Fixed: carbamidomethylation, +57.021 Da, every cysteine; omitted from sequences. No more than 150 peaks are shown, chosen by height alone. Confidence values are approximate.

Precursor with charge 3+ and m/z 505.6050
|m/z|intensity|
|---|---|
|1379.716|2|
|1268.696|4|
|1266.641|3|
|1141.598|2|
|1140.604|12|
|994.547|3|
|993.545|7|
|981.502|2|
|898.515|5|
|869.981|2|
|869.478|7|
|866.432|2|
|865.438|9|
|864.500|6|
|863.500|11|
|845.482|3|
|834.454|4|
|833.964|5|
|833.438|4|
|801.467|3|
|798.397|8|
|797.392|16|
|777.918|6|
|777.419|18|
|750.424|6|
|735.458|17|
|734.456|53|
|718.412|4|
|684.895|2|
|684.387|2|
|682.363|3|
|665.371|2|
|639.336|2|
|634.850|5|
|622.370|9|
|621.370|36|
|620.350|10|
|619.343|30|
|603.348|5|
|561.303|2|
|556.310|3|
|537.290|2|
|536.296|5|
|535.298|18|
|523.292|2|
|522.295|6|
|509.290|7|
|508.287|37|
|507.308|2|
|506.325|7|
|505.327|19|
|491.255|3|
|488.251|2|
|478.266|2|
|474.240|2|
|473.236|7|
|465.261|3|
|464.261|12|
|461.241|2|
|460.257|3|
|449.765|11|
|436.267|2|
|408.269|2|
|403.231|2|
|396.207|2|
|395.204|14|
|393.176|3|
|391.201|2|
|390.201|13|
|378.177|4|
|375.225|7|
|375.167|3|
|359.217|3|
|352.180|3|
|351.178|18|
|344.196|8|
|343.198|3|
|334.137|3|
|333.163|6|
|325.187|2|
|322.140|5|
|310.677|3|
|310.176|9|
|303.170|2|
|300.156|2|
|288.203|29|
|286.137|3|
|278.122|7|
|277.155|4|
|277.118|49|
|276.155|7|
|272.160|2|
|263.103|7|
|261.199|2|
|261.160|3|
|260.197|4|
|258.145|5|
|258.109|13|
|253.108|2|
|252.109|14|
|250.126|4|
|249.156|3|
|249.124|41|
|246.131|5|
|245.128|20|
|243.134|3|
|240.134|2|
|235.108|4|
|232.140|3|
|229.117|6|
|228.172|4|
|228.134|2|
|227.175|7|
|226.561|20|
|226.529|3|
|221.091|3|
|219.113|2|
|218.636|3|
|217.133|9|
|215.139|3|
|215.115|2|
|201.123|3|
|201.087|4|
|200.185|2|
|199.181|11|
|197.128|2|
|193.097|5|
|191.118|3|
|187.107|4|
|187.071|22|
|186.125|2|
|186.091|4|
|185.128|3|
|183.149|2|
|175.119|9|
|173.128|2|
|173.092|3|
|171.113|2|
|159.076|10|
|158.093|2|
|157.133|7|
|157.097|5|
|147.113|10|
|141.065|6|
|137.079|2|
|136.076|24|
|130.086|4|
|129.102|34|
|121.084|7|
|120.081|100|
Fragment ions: 147.113 (y(1) +K), 276.155 (y(2) +E), 375.225 (y(3) +V), 522.295 (y(4) +F), 619.343 (y(5) +P), 310.176 (y(5)^2), 718.412 (y(6) +V), 833.438 (y(7) +D), 252.109 (b(2) +HN), 351.178 (b(3) +V), 464.261 (b(4) +I), 535.298 (b(5) +A), 682.363 (b(6) +F), 797.392 (b(7) +D), 129.102 (y(1)-18), 130.086 (y(1)-17), 258.145 (y(2)-18), 333.163 (b(3)-18), 488.251 (b(9)-18^2), 436.267 (a(4)), 334.137 (int. AFD), 344.196 (int. VPF), 473.236 (int. PFVE), 120.081 (imm F), 121.084 (imm F iso1), 310.677 (y(5)^2 iso1), 352.180 (b(3) iso1), 465.261 (b(4) iso1), 474.240 (int. PFVE iso1), 536.296 (b(5) iso1), 620.350 (y(5) iso1), 798.397 (b(7) iso1)
Best hit: HNVIAFDVPFVEK, 99%
Modified residues: none; Calculated monoisotopic mass: 1513.7929 Da; Error: +0.2 ppm; Cleavages seen: 11 of 12; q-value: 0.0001; Protein match: YvlB/LiaX N-terminal domain-containing protein (Ferpe_0356, H9UAF3); Protein positions: 130-142; Measured neutral mass: 1513.793 Da
Another precursor seems to contribute: FELIIYGR, charge 2, m/z 505.79; its peaks: 175.119 (y(1)), 232.140 (y(2)), 277.118 (b(2)), 390.201 (b(3)), 395.204 (y(3)), 508.287 (y(4)), 621.370 (y(5)), 734.456 (y(6)), 863.500 (y(7))

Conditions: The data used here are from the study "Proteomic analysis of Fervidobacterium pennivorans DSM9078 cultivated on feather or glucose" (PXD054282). Taxon: Fervidobacterium pennivorans DSM 9078. Sample conditions: strain: DSM 9078; genome: CP003260. Protease for the digest: trypsin. Recorded on Orbitrap Exploris 480.